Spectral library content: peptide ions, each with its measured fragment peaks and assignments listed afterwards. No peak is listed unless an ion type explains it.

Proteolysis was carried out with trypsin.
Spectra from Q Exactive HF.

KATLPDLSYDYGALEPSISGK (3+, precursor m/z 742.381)
129.10   21 (y1-H2O),
136.08   100 (Y immonium),
147.11   7 (y1),
157.13   8 (int AL-CO),
167.08   11 (int PS-H2O),
183.15   16 (int LP-CO),
185.09   11 (int PS),
185.13   8 (int AL),
187.11   15 (y2-NH3),
187.14   6 (int TL-CO),
199.11   7 (int EP-CO),
201.12   11 (int LS),
204.13   13 (y2),
211.14   7 (int LP),
213.09   20 (int PD),
215.14   15 (int TL),
221.09   10 (int YG),
223.11   10 (int SY-CO),
227.10   7 (int EP),
243.13   7 (int LE),
251.10   13 (int SY),
279.10   12 (int YD),
280.17   10 (int PSI-H2O),
291.17   39 (y3),
298.18   8 (int PSI),
326.17   14 (int LPD),
366.13   9 (int SYD),
385.21   8 (int PSIS),
404.25   9 (y4),
414.27   17 (b4),
491.28   6 (y5),
570.32   7 (y6-H2O),
588.33   97 (y6),
626.35   12 (b6),
691.29   18 (int PDLSYD),
699.37   16 (y7-H2O),
717.37   23 (y7),
739.43   11 (b7),
808.46   8 (b8-H2O),
826.46   10 (b8),
830.45   17 (y8),
901.49   6 (y9),
958.52   14 (y10),
1104.55   29 (b10)
Estimated probability: 99%

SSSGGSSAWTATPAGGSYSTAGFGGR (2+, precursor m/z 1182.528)
159.09   9 (W immonium),
175.12   6 (y1),
202.08   4 (int SGG),
288.13   3 (int WT),
289.11   5 (int SSGG),
289.16   12 (y3),
358.13   8 (b5-H2O),
376.15   5 (b5),
436.23   3 (y4),
445.17   4 (b6-H2O),
463.17   4 (b6),
493.25   16 (y5),
564.29   11 (y6),
603.24   9 (b8-H2O),
621.25   6 (b8),
665.34   6 (y7),
752.37   10 (y8),
789.31   4 (b9-H2O),
807.33   3 (b9),
908.37   4 (b10),
979.42   3 (b11),
1002.47   5 (y10),
1059.49   5 (y11),
1116.50   13 (y12),
1187.54   5 (y13),
1266.58   5 (y14-H2O),
1267.58   6 (y14-NH3),
1284.60   100 (y14),
1385.64   25 (y15),
1456.68   23 (y16),
1557.73   29 (y17),
1743.81   11 (y18)
Estimated probability: 99%

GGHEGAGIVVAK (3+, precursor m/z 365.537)
129.10   100 (y1-H2O),
130.09   42 (y1-NH3),
147.11   69 (y1),
200.14   14 (y2-H2O),
201.12   12 (y2-NH3),
218.15   76 (y2),
252.11   19 (b3),
317.22   29 (y3),
416.29   41 (y4),
438.17   14 (b5),
566.23   38 (b7)
Estimated probability: 99%